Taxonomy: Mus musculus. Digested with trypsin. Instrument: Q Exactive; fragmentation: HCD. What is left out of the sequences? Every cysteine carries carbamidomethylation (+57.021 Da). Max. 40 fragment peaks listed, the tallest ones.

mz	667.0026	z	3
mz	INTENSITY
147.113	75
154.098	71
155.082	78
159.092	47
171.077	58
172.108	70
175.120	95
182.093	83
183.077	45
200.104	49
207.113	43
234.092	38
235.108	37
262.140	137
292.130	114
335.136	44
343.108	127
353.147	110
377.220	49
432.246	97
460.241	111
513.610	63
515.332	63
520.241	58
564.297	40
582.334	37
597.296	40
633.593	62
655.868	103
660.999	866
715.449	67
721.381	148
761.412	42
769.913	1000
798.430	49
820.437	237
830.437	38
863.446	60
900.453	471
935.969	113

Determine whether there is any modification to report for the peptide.
None to report.

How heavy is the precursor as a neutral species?
The calculation (m/z − 1.00728) × 3 returns 1997.986 Da.

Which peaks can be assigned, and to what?
m/z 175.120: y1 +R
m/z 515.332: y4 +QVL
m/z 715.449: y6 +SL
m/z 582.334: y9²⁺ +REY
m/z 655.868: y10²⁺ +F
m/z 721.381: y11²⁺ +M
m/z 769.913: y12²⁺ +P
m/z 820.437: y13²⁺ +T
m/z 900.453: y14²⁺ +C
m/z 935.969: y15²⁺ +A
m/z 200.104: b2 +QA
m/z 182.093: b2-H2O
m/z 183.077: b2-NH3
m/z 343.108: b3-NH3
m/z 172.108: a2
m/z 660.999: precursor-H2O³⁺

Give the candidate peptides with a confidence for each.
1) QACTPMFREYSLQVLR (0.99)